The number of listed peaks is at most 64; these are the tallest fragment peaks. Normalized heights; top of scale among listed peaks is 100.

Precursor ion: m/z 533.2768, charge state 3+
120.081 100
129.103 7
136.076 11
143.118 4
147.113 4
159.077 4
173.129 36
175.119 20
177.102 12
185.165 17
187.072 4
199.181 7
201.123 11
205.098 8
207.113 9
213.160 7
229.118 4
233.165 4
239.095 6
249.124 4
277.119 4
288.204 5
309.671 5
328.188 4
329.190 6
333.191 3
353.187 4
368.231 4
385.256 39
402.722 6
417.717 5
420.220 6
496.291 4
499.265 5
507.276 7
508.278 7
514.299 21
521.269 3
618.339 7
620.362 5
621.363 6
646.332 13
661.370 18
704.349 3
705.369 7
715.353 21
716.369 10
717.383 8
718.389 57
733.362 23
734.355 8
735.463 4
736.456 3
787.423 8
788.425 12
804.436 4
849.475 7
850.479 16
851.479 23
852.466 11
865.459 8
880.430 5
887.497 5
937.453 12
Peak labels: 175.12 is y1, 288.20 is y2, 385.26 is y3, 514.30 is y4, 661.37 is y5, 718.39 is y6, 865.46 is y7, 499.27 is b5, 646.33 is b6, 733.36 is b7, 880.43 is b8, 937.45 is b9, 368.23 is y3-NH3, 496.29 is y4-H2O, 734.36 is y13-NH3++, 715.35 is b7-H2O, 618.34 is a6, 705.37 is a7, 177.10 is int GF-CO, 205.10 is int GF, 249.12 is int FE-CO, 277.12 is int FE, 120.08 is immonium F
Best hit: LRDGGFSFGFEPIR
Estimated confidence: 99%
PTMs: none; Mass error: +2.3 ppm; Matched intensity: 56%; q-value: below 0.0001

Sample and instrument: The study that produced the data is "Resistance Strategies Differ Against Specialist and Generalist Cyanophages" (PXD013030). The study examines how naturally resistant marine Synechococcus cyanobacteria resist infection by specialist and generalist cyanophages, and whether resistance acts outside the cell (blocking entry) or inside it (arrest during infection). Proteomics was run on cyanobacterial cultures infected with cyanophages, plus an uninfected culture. The sample: organism: Synechococcus; treatment: cyanophage infection. The digesting enzyme was trypsin. Instrument: Q Exactive; fragmentation: HCD.